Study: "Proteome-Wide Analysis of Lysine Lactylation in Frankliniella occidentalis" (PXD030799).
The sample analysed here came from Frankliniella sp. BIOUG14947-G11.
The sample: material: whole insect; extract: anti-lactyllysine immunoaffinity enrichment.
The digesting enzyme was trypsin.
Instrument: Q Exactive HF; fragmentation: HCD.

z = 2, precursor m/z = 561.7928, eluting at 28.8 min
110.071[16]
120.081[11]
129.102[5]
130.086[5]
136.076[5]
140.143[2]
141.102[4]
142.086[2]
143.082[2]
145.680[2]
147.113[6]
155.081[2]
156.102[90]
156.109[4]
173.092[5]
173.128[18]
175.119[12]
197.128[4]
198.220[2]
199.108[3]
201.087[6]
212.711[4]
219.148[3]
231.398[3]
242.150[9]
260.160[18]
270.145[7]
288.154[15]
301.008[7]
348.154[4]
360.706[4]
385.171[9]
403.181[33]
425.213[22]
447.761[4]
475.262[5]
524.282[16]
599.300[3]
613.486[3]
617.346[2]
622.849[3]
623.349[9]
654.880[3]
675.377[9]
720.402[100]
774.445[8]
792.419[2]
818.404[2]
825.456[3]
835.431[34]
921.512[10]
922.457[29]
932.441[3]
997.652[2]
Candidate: K[+72.0211]SDPVVSYR - high, 90%
PTMs: lactylation on K1; Elemental formula: C49H79N13O17; Explained intensity: 57%; Cleavages seen: 7 of 8; From protein: Translation elongation factor 2 (LOC113213389, A0A6J1T4J1); Residues: 558-566; Observed mass: 1121.571 Da
Labelled peaks:
175.119 y(1)
425.213 y(3)
524.282 y(4)
623.349 y(5)
720.402 y(6)
360.706 y(6)^2
835.431 y(7)
922.457 y(8)
288.154 b(2)
403.181 b(3)
599.300 b(5)
818.404 y(7)-NH3
270.145 b(2)-H2O
385.171 b(3)-H2O
173.128 a(1)
260.160 a(2)
197.128 int PV
136.076 Y immonium